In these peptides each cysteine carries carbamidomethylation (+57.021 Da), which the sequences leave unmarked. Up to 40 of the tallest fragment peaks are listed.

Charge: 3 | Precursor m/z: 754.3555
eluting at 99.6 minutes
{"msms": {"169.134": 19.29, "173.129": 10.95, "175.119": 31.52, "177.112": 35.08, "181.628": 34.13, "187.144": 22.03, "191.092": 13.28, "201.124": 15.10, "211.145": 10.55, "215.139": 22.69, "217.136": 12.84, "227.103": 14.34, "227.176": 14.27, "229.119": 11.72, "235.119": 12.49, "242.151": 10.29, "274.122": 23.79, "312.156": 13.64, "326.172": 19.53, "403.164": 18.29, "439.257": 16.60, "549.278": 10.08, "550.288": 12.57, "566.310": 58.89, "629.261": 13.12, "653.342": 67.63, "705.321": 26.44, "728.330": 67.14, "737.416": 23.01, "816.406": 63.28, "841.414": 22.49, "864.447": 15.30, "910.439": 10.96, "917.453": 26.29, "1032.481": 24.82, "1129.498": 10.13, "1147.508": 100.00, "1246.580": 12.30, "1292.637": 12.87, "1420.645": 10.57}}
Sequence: LCEPEVLSSVDDTYSPFFR, 99%
Mods: only the fixed ones
Calculated monoisotopic mass: 2260.0358 Da
Error: +3.9 ppm
From protein: Zinc finger CCCH domain-containing protein 14 (Zc3h14, A0A8C2M7M1)
Protein positions: 260-278
Precursor neutral mass: 2260.045 Da
Assignments: 173.13 internal LS-CO; 175.12 y1; 201.12 internal LS; 227.10 internal EP; 229.12 internal EV; 274.12 b2; 326.17 internal PEV; 403.16 b3; 439.26 internal PEVL; 549.28 y4-NH3; 566.31 y4; 629.26 b5; 653.34 y5; 728.33 b6; 816.41 y6; 841.41 b7; 910.44 b8-H2O; 917.45 y7; 1032.48 y8; 1129.50 y9-H2O; 1147.51 y9; 1246.58 y10; 1420.65 y12

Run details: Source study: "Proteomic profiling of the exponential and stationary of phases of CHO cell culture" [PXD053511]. Organism: Cricetulus griseus. The sample: strain: CHO-K1GS (non-antibody producing); material: cell pellet; medium: CD FortiCHO with 4 mM L-glutamine; treatment: cycloheximide before harvest; dose: 100 µg/ml for 5 min; time: 96 h (exponential phase). Proteolysis was carried out with trypsin. Setup: Orbitrap Eclipse, HCD.